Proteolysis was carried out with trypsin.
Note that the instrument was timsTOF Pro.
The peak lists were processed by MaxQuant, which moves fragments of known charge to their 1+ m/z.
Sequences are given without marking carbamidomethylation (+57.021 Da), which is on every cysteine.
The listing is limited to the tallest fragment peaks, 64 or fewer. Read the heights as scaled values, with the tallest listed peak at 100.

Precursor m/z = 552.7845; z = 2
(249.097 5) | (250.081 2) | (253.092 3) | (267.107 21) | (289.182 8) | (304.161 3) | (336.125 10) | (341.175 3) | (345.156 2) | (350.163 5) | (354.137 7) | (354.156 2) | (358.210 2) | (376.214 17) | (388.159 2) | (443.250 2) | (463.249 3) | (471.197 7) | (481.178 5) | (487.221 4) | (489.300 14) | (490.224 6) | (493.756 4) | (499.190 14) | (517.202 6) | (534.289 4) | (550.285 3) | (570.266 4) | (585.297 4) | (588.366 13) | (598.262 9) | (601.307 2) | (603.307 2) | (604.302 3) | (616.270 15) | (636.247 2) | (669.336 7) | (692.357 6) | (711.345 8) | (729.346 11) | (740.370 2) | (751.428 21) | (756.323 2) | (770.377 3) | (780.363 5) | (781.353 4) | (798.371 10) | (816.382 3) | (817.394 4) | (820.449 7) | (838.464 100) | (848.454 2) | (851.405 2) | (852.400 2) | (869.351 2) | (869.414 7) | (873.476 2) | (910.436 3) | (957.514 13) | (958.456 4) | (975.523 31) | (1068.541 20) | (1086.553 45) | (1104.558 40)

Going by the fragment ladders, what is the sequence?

From precursor m/z 552.7845 and charge 2+, the neutral mass comes to 1103.554 Da.

y series, C-terminal residue first, counted from water plus a proton (19.018):
y 289.182: +270.164 = a stretch of undetermined residues
y 376.214: +87.032 = S
y 489.300: +113.086 = L/I
y 588.366: +99.066 = V
y 751.428: +163.062 = Y
y 838.464: +87.036 = S
y 975.523: +137.059 = H
Going from the last y ion to the whole peptide (MH+): 129.04 = E

Start at 1.007 (a proton) and follow the b series from the N-terminus:
b2 267.107: +266.100 = a mass that would fit E + H
b3 354.137: +87.030 = S
b4 517.202: +163.065 = Y
b5 616.270: +99.068 = V
b6 729.346: +113.076 = L/I
b7 816.382: +87.036 = S
b9 958.456: +142.074 = tentatively A + A
From: last b ion; to: whole peptide (MH+ - H2O); difference: 128.10 = K

From these steps alone: EHSYVLS[gap 142.074]K. Mass does not tell L from I, so L stands for either.

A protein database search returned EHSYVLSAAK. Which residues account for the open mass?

AA weighs 142.074, for the gap of 142.074.
Whole peptide: calculated 1103.561 Da, measured 1103.554.

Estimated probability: 99%
What each peak is:
249.097 → b2-H2O
267.107 → b2
289.182 → y3
336.125 → b3-H2O
354.137 → b3
358.210 → y4-H2O
376.214 → y4
388.159 → internal HSY
463.249 → internal SYVL
489.300 → y5
499.190 → b4-H2O
517.202 → b4
588.366 → y6
598.262 → b5-H2O
616.270 → b5
711.345 → b6-H2O
729.346 → b6
751.428 → y7
798.371 → b7-H2O
816.382 → b7
820.449 → y8-H2O
838.464 → y8
869.414 → b8-H2O
957.514 → y9-H2O
958.456 → b9
975.523 → y9
1104.558 → precursor